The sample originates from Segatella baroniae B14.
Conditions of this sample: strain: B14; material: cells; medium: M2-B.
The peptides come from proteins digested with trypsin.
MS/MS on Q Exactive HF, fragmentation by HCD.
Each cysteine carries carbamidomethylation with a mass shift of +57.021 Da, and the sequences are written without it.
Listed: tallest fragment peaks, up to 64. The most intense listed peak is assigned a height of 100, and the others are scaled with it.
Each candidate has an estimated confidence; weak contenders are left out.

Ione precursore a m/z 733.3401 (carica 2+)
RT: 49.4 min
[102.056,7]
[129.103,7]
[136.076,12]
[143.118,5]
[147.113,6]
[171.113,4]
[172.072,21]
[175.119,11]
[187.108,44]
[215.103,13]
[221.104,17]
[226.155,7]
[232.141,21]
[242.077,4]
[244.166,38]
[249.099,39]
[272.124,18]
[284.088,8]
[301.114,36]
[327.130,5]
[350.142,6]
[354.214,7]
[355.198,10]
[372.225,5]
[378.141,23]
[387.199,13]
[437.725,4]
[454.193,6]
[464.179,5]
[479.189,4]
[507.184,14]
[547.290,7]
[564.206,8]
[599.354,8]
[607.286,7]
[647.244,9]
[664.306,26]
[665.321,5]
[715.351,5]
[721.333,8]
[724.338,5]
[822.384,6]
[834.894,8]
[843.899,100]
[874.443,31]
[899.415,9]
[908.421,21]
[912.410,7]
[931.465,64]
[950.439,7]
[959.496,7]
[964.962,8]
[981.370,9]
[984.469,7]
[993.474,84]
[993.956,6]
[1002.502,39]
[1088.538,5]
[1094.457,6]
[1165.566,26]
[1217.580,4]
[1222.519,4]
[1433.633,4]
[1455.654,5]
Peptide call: NGEYAGPIGGYPDR, almost certain, 99%
Mods: none
Calculated mass: 1464.6634 Da
Cleavages seen: 9 of 13
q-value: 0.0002
Protein match: TonB-dependent outer membrane receptor (PBR_2400, D8DUK7)
Species: Segatella baroniae
Precursor neutral mass: 1464.666 Da
Identified fragments: 175.12 y1, 387.20 y3, 607.29 y5, 664.31 y6, 874.44 y8, 437.73 y8²⁺, 931.47 y9, 1002.50 y10, 1165.57 y11, 172.07 b2, 301.11 b3, 464.18 b4, 284.09 b3-NH3, 724.34 prec-H2O²⁺, 102.06 immonium E, 136.08 immonium Y